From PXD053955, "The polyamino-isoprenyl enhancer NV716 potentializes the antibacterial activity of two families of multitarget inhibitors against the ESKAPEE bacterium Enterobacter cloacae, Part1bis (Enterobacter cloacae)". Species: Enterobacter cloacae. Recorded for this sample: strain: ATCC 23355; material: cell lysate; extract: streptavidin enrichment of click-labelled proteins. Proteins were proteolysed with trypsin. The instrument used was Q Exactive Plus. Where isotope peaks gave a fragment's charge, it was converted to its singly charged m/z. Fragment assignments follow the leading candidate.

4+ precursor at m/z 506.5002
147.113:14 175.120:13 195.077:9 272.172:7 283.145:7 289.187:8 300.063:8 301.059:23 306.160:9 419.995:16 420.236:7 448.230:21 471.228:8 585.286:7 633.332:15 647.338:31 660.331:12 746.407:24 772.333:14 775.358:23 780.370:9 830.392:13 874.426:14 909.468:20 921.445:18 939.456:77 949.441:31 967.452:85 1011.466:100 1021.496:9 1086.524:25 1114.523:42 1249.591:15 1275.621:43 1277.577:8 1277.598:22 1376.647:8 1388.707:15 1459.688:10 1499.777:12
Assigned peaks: b9 at 967.45 | a9 at 939.46 | b10 at 1114.52 | y6 at 647.34 | b9-H2O at 949.44 | a10 at 1086.52 | y7 at 746.41 | b4 at 448.23 | y8 at 909.47 | a11 at 1249.59 | y1 at 147.11 | b8 at 830.39 | b13-H2O at 1459.69 | b11 at 1277.58 | y3 at 289.19 | b12 at 1376.65 | b5 at 585.29 | a4 at 420.24
Shortlist:
#1 RYGAHGTSHFYVTQEAAK, 0.99
Precursor error: +0.5 ppm | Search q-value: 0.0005 | Protein: Acetate kinase (ackA, A0ABD0BSG2) | Protein's organism: Enterobacter cloacae | Precursor neutral mass: 2021.972 Da | Order not shown by the fragments: R1-A4, G6-S8, T13-E15